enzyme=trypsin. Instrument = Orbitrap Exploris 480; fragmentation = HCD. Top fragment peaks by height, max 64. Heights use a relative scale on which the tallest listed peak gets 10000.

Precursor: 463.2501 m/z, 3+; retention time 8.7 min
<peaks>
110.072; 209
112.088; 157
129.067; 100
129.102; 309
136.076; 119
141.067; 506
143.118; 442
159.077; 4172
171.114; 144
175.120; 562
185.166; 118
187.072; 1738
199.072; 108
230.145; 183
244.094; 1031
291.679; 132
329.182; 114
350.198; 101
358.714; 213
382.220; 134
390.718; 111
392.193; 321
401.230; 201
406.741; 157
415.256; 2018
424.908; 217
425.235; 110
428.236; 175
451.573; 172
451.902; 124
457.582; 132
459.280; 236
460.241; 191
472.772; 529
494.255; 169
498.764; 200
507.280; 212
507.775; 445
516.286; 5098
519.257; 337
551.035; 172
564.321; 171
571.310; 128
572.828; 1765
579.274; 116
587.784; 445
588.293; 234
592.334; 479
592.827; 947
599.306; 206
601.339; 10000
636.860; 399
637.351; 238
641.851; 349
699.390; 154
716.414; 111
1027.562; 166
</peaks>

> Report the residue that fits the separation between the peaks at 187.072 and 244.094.
Measured gap 57.022 versus residue mass 57.021: a match to glycine (G).

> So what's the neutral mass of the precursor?
Mass (neutral) 1386.728 Da, computed as (m/z − 1.00728) × 3.

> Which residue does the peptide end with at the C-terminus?
Arginine (R)

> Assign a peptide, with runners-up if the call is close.
DAGLSDIKEQRR
Certainty: 99%

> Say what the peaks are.
- immonium R-NH3, 112.09
- internal-AG, 129.07
- internal-GL-CO, 143.12
- a2, 159.08
- internal-GL, 171.11
- y1, 175.12
- b2, 187.07
- y3 2+, 230.15
- b3, 244.09
- internal-AGLS, 329.18
- y5-NH3 2+, 350.20
- y5 2+, 358.71
- y9 3+, 382.22
- y10 3+, 401.23
- y6-NH3 2+, 406.74
- y6 2+, 415.26
- y11 3+, 424.91
- y3, 459.28
- y7 2+, 472.77
- y8-H2O 2+, 507.28
- y8-NH3 2+, 507.78
- y8 2+, 516.29
- y9-NH3 2+, 564.32
- y9 2+, 572.83
- y10-H2O 2+, 592.33
- y10-NH3 2+, 592.83
- y10 2+, 601.34
- y11 2+, 636.86
- y5-NH3, 699.39
- y5, 716.41